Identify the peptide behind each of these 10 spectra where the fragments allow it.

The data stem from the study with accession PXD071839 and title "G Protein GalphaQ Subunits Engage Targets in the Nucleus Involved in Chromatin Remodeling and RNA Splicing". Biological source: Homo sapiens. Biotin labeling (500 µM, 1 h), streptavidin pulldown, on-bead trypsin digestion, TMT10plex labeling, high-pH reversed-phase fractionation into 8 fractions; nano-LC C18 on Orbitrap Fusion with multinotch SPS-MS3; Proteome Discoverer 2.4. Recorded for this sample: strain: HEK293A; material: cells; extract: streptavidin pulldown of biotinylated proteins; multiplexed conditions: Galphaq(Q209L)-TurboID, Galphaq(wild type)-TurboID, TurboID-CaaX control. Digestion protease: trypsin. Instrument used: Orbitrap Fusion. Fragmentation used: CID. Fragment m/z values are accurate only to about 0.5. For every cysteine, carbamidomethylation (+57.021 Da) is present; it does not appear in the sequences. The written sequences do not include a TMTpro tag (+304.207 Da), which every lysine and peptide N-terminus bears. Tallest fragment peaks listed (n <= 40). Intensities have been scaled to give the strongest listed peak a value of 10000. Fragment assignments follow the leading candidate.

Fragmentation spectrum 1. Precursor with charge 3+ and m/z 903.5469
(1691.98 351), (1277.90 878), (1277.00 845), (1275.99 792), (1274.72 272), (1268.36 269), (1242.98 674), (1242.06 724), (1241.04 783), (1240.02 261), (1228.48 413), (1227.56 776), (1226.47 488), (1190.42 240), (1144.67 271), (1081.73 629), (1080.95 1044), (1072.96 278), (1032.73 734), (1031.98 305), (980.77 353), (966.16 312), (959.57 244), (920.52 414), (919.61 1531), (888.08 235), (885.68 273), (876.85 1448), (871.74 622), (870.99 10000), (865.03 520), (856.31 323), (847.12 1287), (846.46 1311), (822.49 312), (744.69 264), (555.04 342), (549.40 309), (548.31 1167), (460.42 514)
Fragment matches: 870.99: precursor-H3PO4+++ | 919.61: b3-H3PO4 | 846.46: y9++ | 548.31: y2 | 1080.95: b11-H3PO4++ or b10++ | 865.03: b9++ | 460.42: b3-H3PO4++ | 920.52: b3-H3PO4 M+1 | 980.77: y3 | 1691.98: y9 | 555.04: y4++ | 549.40: y2 M+1 | 1031.98: b10-H3PO4++ | 744.69: b7++ | 888.08: y10-H3PO4++
Likeliest peptide: VKT[Phospho]PEMIIQKPK
Estimated probability: 99%
Other candidates: n/a

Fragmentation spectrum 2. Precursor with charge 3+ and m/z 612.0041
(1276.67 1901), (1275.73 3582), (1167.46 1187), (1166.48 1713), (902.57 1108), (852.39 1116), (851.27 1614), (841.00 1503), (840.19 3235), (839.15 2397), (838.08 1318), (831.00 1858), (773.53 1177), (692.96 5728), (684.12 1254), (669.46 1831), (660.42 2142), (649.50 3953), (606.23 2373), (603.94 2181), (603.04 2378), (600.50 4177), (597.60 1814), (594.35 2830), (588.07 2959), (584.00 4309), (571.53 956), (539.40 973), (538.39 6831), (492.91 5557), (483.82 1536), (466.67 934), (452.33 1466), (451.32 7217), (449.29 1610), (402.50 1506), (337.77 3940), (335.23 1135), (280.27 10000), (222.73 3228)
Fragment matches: 280.27: y4++ | 337.77: y5++ | 1275.73: b8 | 222.73: y3++ | 588.07: y9++ | 606.23: precursor-H2O+++ | 660.42: b3 | 1276.67: b8 M+1 | 402.50: y6++ | 773.53: b4 | 902.57: b5 | 466.67: y7++
Likeliest peptide: ILELEEEN[Deamidated]DRLR
Estimated probability: 98%
Other candidates: n/a

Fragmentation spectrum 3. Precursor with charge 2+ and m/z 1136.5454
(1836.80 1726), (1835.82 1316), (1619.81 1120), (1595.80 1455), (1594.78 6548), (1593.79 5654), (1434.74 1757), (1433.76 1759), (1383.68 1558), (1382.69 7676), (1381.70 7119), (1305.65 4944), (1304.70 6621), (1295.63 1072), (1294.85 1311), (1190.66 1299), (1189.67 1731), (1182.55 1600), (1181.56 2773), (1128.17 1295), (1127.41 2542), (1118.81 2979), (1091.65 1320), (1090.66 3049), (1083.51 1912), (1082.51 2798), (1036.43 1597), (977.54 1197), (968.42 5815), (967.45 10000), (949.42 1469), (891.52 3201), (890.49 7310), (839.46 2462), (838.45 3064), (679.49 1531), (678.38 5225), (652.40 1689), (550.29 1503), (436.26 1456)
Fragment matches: 967.45: y8 | 1382.69: y12 M+1 | 890.49: b5 | 1381.70: y12 | 1304.70: b9 | 1594.78: y14 M+1 | 968.42: y8 M+1 | 1593.79: y14 | 678.38: b3 | 1305.65: b9 M+1 | 891.52: b5 M+1 | 838.45: y7 | 1090.66: b7 | 1082.51: y9 | 1181.56: y10 | 1127.41: precursor-H2O++ | 1083.51: y9 M+1 | 1433.76: b10 | 1434.74: b10 M+1 | 1189.67: b8 | 1836.80: y16 M+1 | 652.40: y5 | 1182.55: y10 M+1 | 679.49: b3 M+1 | 550.29: b2 | 949.42: y8-H2O | 436.26: b1 | 1091.65: b7 M+1 | 1835.82: y16 | 1294.85: y11 | 1190.66: b8 M+1 | 977.54: b6 | 1619.81: b12
Likeliest peptide: MNQPDSIVDEGELCFGR at M+1
Estimated probability: 99%
Other candidates: n/a

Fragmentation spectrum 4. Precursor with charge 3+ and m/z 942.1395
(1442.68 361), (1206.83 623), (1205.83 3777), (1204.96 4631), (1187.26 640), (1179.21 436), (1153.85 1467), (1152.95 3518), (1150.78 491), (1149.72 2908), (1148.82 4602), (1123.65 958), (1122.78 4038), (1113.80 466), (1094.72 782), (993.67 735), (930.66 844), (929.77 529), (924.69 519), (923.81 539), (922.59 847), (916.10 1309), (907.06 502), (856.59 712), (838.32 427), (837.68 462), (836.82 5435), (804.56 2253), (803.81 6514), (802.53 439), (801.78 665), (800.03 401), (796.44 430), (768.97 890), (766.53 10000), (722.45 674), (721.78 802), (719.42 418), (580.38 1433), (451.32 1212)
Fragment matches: 1122.78: b18++ | 580.38: y2 | 916.10: b14++ | 451.32: y1 | 922.59: y5 | 721.78: b10++ | 1094.72: y7 | 993.67: y6 | 856.59: b13-H2O++ | 1187.26: b19++ | 796.44: b4 | 800.03: b12-H2O++ | 1442.68: b10
Likeliest peptide: YAWASEEDDASSLTADNLEK at M+1
Estimated probability: 90%
Other candidates: n/a

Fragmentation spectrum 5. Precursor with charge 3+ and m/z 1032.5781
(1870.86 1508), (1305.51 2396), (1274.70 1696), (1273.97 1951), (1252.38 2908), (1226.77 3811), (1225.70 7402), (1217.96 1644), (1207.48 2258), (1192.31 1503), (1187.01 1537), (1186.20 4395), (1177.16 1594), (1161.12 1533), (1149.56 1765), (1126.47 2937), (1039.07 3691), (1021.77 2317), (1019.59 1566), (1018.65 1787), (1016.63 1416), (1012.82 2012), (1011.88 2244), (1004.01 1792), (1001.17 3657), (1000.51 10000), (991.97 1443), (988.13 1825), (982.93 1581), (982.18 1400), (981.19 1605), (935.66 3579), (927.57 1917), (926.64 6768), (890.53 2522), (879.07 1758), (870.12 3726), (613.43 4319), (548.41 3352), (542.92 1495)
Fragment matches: 1225.70: y8 | 926.64: b13-H2O++ | 613.43: y8++ | 1226.77: y8 M+1 | 870.12: b12-H2O++ | 935.66: b13++ | 548.41: y2 | 1273.97: b19++ | 879.07: b12++ | 1217.96: b18++ | 1161.12: b17++ or y17++
Likeliest peptide: LVEQHGSDIWWTLPPEQLLPK at M+1
Estimated probability: 60%
Other candidates: LVEQ[Deamidated]HGSDIWWTLPPEQLLPK, probability 10%
Either deamidation, or the instrument picked a heavier isotope.

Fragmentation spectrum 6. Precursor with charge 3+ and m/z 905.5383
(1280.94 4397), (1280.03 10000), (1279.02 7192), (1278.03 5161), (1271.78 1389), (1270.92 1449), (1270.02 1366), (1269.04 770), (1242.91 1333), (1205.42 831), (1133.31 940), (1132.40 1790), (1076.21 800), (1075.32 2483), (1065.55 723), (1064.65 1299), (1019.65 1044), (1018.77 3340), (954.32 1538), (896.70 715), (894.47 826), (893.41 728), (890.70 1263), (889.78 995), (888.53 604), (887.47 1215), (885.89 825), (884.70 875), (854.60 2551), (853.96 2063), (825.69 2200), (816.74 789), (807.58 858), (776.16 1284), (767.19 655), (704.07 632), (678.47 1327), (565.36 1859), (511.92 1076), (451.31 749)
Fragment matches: 1018.77: b14++ | 1075.32: b15++ | 825.69: b10++ | 853.96: b11++ | 565.36: y2 | 1132.40: b16++ | 954.32: b13++ | 678.47: y3 | 1064.65: y7 | 776.16: b9++ | 511.92: b3++ or b9-H2O+++ | 807.58: y4 | 894.47: b12-H2O++ | 816.74: b10-H2O++ | 451.31: y1 | 893.41: b2 | 1065.55: y7 M+1 | 767.19: b9-H2O++ | 704.07: b7++
Likeliest peptide: RKEPSSLGSVGVTEINK at M+1
Estimated probability: 99%
Other candidates: n/a

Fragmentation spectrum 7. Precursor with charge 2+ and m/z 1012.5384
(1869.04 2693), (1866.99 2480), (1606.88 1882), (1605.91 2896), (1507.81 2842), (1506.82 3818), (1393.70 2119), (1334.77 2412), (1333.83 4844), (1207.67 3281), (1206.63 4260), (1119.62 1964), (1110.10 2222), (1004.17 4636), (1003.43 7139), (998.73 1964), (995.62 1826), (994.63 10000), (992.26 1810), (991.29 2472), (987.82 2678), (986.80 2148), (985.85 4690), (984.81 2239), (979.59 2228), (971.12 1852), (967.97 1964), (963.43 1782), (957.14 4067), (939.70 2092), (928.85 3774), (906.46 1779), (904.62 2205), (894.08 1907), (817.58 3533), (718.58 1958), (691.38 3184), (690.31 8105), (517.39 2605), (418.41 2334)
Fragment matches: 690.31: y5 | 1003.43: precursor-H2O++ | 1333.83: b10 | 1206.63: y10 | 1506.82: y13 | 817.58: b5 | 1207.67: y10 M+1 | 691.38: y5 M+1 | 1605.91: y14 | 1507.81: y13 M+1 | 517.39: b2 | 1334.77: b10 M+1 | 418.41: b1 | 904.62: b6 | 1119.62: y9 | 718.58: b4 | 1606.88: y14 M+1 | 906.46: y7
Likeliest peptide: LVNSVSVNTDCVQQR at M+1
Estimated probability: 98%
Other candidates: n/a

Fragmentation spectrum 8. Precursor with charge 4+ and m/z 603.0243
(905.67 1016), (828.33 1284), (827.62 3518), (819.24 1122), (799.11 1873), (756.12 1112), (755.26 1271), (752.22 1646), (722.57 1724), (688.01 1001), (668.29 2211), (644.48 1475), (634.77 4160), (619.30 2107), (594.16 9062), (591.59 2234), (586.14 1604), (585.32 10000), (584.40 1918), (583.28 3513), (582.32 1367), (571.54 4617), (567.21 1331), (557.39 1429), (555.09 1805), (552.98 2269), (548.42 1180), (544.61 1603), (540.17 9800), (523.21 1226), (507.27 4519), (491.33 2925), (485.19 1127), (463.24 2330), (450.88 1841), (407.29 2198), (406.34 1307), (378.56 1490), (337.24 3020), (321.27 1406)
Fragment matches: 827.62: y18++ | 491.33: b2 | 463.24: y5 | 407.29: b5++ | 619.30: b3 | 799.11: y17++ | 450.88: b6++ | 722.57: b13-H2O++ | 644.48: b11++ | 557.39: b9++ | 582.32: y6-H2O | 406.34: y4 | 755.26: y16++ | 485.19: b7++ | 905.67: b16++ | 688.01: b12++
Likeliest peptide: GEQHGSS[Dehydrated]SGSSSSYGQHGSGSR
Estimated probability: 45%
Other candidates: GEQHGSSSGSS[Dehydrated]SSYGQHGSGSR, probability 10%; GEQHGSSS[Dehydrated]GSSSSYGQHGSGSR, probability 10%; GEQHGSSSGS[Dehydrated]SSSYGQHGSGSR, probability 10%
The peaks do not settle the modification site.

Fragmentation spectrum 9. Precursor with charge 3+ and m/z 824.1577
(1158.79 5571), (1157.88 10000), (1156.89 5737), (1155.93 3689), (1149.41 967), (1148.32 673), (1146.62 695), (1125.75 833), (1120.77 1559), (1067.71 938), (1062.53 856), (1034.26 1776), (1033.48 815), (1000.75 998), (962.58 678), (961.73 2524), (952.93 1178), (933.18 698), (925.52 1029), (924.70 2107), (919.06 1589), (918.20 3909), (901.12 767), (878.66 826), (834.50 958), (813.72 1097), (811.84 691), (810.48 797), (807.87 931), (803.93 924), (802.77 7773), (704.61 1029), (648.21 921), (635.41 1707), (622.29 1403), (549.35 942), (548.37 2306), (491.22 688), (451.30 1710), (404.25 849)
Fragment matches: 918.20: b11++ | 961.73: b12++ | 548.37: y2 | 924.70: y11++ | 451.30: y1 | 635.41: y3 | 622.29: b3 | 704.61: y7++ | 834.50: b5 | 549.35: y2 M+1 | 1067.71: y4 | 648.21: y6++ | 1062.53: b7 | 404.25: b1 | 1033.48: y13++ | 491.22: b2
Likeliest peptide: VSMPDVELNLKSPK at M+1
Estimated probability: 95%
Other candidates: n/a

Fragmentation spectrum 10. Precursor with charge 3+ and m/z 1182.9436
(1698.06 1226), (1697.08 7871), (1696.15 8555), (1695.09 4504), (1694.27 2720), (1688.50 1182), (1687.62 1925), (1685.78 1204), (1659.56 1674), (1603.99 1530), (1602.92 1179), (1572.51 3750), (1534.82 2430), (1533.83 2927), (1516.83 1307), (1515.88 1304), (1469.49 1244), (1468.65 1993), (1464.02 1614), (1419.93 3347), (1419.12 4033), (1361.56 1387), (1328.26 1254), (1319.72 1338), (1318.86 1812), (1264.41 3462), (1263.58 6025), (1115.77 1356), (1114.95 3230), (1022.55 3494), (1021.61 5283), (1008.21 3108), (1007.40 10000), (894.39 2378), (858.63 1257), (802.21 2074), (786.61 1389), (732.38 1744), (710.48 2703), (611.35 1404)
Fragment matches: 1007.40: y12++ | 1263.58: y17++ | 1021.61: b6 | 1419.12: b20++ | 1572.51: y22++ | 1022.55: b6 M+1 | 1114.95: y14++ | 710.48: y3 | 894.39: y10++ | 802.21: y8++ | 1468.65: b21++ | 1318.86: b9 | 732.38: b4 | 611.35: y2 | 1319.72: b9 M+1 | 1515.88: y7 | 858.63: y9++ | 1328.26: y18++ | 1602.92: y8
Likeliest peptide: VAEQCEPAESQ[Deamidated]PEALSEKEDVCK
Estimated probability: 85%
Other candidates: n/a